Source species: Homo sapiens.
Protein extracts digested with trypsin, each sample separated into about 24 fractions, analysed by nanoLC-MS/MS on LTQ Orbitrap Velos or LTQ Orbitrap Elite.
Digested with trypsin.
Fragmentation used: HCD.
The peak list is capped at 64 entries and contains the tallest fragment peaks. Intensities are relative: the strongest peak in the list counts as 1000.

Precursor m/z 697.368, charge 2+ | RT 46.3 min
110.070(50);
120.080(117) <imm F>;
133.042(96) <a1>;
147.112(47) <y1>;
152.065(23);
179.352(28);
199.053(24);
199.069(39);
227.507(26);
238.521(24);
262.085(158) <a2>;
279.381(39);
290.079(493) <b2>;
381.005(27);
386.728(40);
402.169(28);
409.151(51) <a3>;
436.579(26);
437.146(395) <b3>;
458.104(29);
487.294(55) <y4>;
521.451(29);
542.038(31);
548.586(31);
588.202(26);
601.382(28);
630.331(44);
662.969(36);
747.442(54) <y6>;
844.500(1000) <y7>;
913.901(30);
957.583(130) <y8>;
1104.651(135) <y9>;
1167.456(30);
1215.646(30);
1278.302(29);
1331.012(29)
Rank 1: C(cam)EFLPFLSPRK
Estimated confidence: very strong
PTMs: carbamidomethylation on C1; Calculated monoisotopic mass: 1392.7224 Da; Backbone bonds with an ion: 6 of 10; Source protein: Dihydropyrimidine dehydrogenase [NADP(+)] (DPYD, Q12882); Location: 385-395; Measured neutral mass: 1392.721 Da